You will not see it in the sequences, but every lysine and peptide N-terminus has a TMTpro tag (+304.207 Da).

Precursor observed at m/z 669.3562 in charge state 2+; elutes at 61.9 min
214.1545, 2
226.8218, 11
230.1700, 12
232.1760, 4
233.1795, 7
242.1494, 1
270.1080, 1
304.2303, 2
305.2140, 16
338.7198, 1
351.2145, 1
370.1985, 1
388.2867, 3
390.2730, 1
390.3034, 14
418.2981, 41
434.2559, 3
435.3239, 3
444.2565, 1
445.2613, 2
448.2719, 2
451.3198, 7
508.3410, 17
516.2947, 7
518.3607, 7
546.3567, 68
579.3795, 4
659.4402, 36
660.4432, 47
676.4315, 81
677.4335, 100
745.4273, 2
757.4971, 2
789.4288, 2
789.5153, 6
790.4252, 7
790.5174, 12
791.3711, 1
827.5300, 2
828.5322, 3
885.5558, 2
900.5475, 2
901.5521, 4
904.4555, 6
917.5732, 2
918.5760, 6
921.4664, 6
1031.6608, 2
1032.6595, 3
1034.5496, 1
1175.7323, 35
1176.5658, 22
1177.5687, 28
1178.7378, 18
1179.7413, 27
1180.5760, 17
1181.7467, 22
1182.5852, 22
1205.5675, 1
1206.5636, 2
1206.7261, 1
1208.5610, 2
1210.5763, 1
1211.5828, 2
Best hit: ELENMIER - high
Mods: only the fixed ones; Formula: C50[13C]7H97N13[15N]2O19S; Calculated monoisotopic mass: 1336.6981 Da; Backbone bonds with an ion: 5 of 7; Species: Bdellovibrio bacteriovorus; Measured neutral mass: 1336.698 Da; Residues whose order the peaks leave open: E3-N4, E7-R8
Fragment annotation:
214.1545, 2 [?]
226.8218, 11 [?]
230.1700, 12 [?]
232.1760, 4 [?]
233.1795, 7 [?]
242.1494, 1 [?]
270.1080, 1 [?]
304.2303, 2 [?]
305.2140, 16 [cleaved tag]
338.7198, 1 [?]
351.2145, 1 [?]
370.1985, 1 [?]
388.2867, 3 [?]
390.2730, 1 [?]
390.3034, 14 [?]
418.2981, 41 [?]
434.2559, 3 [b1]
435.3239, 3 [?]
444.2565, 1 [?]
445.2613, 2 [?]
448.2719, 2 [?]
451.3198, 7 [?]
508.3410, 17 [?]
516.2947, 7 [?]
518.3607, 7 [?]
546.3567, 68 [?]
579.3795, 4 [?]
659.4402, 36 [?]
660.4432, 47 [?]
676.4315, 81 [?]
677.4335, 100 [?]
745.4273, 2 [?]
757.4971, 2 [?]
789.4288, 2 [?]
789.5153, 6 [?]
790.4252, 7 [b4]
790.5174, 12 [?]
791.3711, 1 [y6]
827.5300, 2 [?]
828.5322, 3 [?]
885.5558, 2 [?]
900.5475, 2 [?]
901.5521, 4 [?]
904.4555, 6 [y7]
917.5732, 2 [?]
918.5760, 6 [?]
921.4664, 6 [b5]
1031.6608, 2 [?]
1032.6595, 3 [?]
1034.5496, 1 [b6]
1175.7323, 35 [?]
1176.5658, 22 [?]
1177.5687, 28 [?]
1178.7378, 18 [?]
1179.7413, 27 [?]
1180.5760, 17 [?]
1181.7467, 22 [?]
1182.5852, 22 [?]
1205.5675, 1 [?]
1206.5636, 2 [?]
1206.7261, 1 [?]
1208.5610, 2 [?]
1210.5763, 1 [?]
1211.5828, 2 [?]
Probable second peptide in the scan: LQIPAGK (2+), giving y1 451.3198, y2 508.3410, b2 546.3567, y3 579.3795, b3 659.4402, y4 676.4315, y5 789.5153, b5 827.5300, y6 917.5732

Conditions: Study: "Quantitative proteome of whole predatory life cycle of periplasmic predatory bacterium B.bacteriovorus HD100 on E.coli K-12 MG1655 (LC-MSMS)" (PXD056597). Origin (species): Bdellovibrio bacteriovorus HD100. Sample details: strain: HD100 and K-12 MG1655; material: cell pellet; genotype: wild type; medium: Ca/HEPES buffer. Proteolytic enzyme: trypsin. MS instrument: Orbitrap Fusion Lumos.